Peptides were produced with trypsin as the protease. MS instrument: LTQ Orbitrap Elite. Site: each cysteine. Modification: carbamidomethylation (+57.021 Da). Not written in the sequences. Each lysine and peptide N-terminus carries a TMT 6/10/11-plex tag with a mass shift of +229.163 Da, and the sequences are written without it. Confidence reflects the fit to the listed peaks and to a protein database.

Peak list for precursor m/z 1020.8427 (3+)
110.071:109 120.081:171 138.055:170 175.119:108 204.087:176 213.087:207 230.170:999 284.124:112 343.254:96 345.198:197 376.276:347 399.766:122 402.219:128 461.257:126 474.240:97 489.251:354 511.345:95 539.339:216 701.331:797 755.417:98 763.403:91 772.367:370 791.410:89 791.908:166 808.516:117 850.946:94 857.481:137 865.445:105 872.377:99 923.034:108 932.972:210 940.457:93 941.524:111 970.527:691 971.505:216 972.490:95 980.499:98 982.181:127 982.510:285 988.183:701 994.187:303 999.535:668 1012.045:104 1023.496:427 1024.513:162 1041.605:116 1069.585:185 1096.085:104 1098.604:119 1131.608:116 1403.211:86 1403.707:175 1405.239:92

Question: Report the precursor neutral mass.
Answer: Take the m/z, subtract 1.00728, multiply what remains by 3, and you get 3059.506 Da.

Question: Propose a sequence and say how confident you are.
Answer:
#1 DGSPDAPAT[Phospho]PEKEEVPFSEYK [near certain]

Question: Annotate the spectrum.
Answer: 120.081 immonium F, 213.087 PD internal, 230.170 whole tag, 284.124 PDA internal, 345.198 b1, 376.276 y1, 402.219 b2, 461.257 a3, 489.251 b3, 539.339 y2, 701.331 b5, 755.417 y4, 772.367 b6, 857.481 y10(2+), 932.972 b14-H3PO4(2+), 940.457 b8, 970.527 y12(2+), 982.510 y6-NH3, 988.183 prec-H3PO4(3+), 999.535 y6, 1012.045 y13-H3PO4(2+), 1023.496 b9-H3PO4, 1096.085 y15-H3PO4(2+), 1098.604 y7, 1131.608 y16-H3PO4(2+)

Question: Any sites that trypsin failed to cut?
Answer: The missed-cleavage count is 1, with no cut after K12.

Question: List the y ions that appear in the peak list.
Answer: y1, y2, y4, y6, y7, y10 and y12.

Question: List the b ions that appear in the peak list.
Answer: b1, b2, b3, b5, b6 and b8.